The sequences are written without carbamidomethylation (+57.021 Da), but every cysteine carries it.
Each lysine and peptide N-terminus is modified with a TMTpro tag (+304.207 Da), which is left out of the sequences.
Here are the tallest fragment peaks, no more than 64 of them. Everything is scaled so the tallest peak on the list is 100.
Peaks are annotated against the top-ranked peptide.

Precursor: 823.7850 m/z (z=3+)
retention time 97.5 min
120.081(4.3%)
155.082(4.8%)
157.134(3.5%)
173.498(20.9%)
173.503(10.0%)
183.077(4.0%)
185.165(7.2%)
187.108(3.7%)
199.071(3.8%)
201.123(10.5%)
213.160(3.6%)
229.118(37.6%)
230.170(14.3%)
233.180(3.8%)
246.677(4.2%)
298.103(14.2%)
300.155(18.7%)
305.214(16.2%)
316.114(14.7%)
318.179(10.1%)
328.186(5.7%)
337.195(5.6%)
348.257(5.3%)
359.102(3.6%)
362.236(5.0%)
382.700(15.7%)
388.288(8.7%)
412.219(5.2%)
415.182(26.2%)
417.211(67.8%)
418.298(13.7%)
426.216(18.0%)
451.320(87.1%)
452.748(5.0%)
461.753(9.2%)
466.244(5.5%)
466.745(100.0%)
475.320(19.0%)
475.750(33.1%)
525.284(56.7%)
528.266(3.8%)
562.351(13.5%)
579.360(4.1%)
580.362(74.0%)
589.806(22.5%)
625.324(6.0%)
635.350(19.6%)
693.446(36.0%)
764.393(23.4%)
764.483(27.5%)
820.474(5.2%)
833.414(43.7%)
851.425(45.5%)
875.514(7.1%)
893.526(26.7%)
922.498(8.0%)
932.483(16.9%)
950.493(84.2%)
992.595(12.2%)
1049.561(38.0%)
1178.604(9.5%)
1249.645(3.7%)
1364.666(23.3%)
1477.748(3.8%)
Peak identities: y1 = 451.32, y2 = 580.36, y3 = 693.45, y4 = 764.48, y5 = 893.53, y6 = 992.60, b1 = 362.24, b2 = 475.32, b3 = 635.35, b4 = 764.39, b5 = 851.43, b6 = 950.49, b7 = 1049.56, b8 = 1178.60, b9 = 1249.65, b10 = 1364.67, b11 = 1477.75, y2-H2O = 562.35, y5-H2O = 875.51, b5-H2O = 833.41, b6-H2O = 932.48, a6 = 922.50, int. LV-CO = 185.17, int. SV = 187.11, int. VE-CO = 201.12, int. LV = 213.16, int. VE = 229.12, int. EAD-H2O = 298.10, int. VEA = 300.16, int. EAD = 316.11, int. VVE = 328.19, int. VEAD = 415.18, whole tag = 305.21
Best match: GLCESVVEADLVEALEK
Match probability: 99%
Chemical formula: C95[13C]14H183N21[15N]4O36S; Theoretical neutral mass: 2468.3329 Da; Mass error: +0.1 ppm; Cleavages seen: 16 of 16; Order not shown by the fragments: none

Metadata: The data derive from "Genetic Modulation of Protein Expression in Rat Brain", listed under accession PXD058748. Sample origin: Rattus norvegicus. Experimental condition: material: whole brain. Protease for the digest: trypsin. Which instrument and fragmentation? Orbitrap Fusion and HCD.